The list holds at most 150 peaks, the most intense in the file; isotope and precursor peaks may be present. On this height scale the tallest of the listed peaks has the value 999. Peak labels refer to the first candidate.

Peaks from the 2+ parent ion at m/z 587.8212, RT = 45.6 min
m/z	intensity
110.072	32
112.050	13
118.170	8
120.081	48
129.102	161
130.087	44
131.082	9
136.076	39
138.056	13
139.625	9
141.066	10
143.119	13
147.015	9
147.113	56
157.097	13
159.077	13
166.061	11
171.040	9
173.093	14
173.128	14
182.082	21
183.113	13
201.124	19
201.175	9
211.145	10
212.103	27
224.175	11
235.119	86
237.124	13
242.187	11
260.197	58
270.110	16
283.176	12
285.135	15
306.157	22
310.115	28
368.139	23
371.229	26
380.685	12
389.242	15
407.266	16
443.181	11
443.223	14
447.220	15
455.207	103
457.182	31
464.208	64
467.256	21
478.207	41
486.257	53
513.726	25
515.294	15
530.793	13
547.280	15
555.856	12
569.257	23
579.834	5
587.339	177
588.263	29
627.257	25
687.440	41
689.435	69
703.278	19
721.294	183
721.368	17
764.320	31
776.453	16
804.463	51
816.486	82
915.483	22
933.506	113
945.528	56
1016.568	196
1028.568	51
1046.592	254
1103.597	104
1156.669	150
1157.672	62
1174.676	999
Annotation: 1016.568 -> y9, 129.102 -> y1-H2O, 1103.597 -> y10, 816.486 -> y7, 260.197 -> y2, 945.528 -> y8, 147.113 -> y1, 130.087 -> y1-NH3, 687.440 -> y6, 212.103 -> b3-H2O, 371.229 -> y3-H2O, 569.257 -> b6-H2O, 389.242 -> y3, 159.077 -> b2, 141.066 -> b2-H2O, 131.082 -> a2
ID: ASAEEVAKELK
Conf.: 0.99
Also possible: n/a
Modified residues: none | Molecular formula: C50H87N13O19 | Calculated mass: 1173.6241 Da | Precursor mass error: +3.2 ppm | Matched intensity: 22% | Backbone bonds with an ion: 8 of 10 | From protein: Constitutive coactivator of PPAR-gamma-like protein 1 (FAM120A, Q9NZB2) | Protein positions: 1022-1032 | Organism: Homo sapiens | Precursor neutral mass: 1173.628 Da | Order not shown by the fragments: V6-K8
Likely also present: KLEDGPKFLK/2 at m/z 587.85, with 242.187 -> b2, 407.266 -> y3, 486.257 -> b4, 689.435 -> y6, 804.463 -> y7, 933.506 -> y8, 1046.592 -> y9

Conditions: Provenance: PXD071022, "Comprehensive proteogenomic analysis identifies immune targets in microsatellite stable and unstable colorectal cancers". Species sampled: Homo sapiens. Conditions of this sample: material: primary tumor tissue (colon); clinical group: colorectal adenocarcinoma; extract: HLA class I peptides (W6/32 immunoprecipitation). No protease step here; the peptides were measured undigested. The mass spectrometer used for acquisition was Orbitrap Ascend.